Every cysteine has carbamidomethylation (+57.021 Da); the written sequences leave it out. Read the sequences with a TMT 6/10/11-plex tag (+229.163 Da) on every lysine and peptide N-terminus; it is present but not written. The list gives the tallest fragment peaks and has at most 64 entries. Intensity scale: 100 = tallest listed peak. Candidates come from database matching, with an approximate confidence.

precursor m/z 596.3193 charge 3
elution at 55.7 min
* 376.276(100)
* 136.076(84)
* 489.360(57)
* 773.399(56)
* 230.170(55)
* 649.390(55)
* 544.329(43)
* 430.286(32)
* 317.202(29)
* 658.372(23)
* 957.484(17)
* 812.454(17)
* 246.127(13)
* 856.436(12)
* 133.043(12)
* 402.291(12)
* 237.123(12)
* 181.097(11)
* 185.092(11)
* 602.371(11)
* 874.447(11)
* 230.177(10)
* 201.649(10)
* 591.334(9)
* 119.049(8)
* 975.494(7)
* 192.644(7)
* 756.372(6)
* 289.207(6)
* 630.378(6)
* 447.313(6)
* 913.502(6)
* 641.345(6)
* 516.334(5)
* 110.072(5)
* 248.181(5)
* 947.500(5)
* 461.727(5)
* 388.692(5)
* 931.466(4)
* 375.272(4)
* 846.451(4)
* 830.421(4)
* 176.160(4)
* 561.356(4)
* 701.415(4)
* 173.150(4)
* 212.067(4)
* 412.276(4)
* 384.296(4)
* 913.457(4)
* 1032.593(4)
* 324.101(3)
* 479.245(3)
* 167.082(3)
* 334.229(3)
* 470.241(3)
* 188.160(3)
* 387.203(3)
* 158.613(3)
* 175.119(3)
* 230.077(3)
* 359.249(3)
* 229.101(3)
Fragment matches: 376.276 y_1, 489.360 y_2, 649.390 y_3, 812.454 y_4, 913.502 y_5, 317.202 b_1, 430.286 b_2, 544.329 b_3, 658.372 b_4, 773.399 b_5, 874.447 b_6, 975.494 b_7, 359.249 y_1-NH3, 412.276 b_2-H2O, 641.345 b_4-NH3, 756.372 b_5-NH3, 856.436 b_6-H2O, 957.484 b_7-H2O, 289.207 a_1, 402.291 a_2, 516.334 a_3, 630.378 a_4, 846.451 a_6, 947.500 a_7, 230.077 internal ND, 324.101 internal YC, 133.043 C(cam) immonium, 136.076 Y immonium, 230.170 cleaved tag
Sequence: SINNDTTYCIK [0.99]
PTMs: only the fixed ones
Chemical formula: C71[13C]8H129N17[15N]2O25S
Theoretical neutral mass: 1785.9337 Da
Matched intensity: 77%
Backbone bonds with an ion: 10 of 10
Protein's organism: Homo sapiens
Precursor neutral mass: 1785.936 Da
Residues whose order the peaks leave open: none

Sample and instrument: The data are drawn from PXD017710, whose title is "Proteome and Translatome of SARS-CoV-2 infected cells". Origin (species): Homo sapiens. Sample conditions: run type: fraction series; material: cells; fraction: 4. Digestion of the proteins employed trypsin. Instrument = Q Exactive HF; fragmentation = HCD.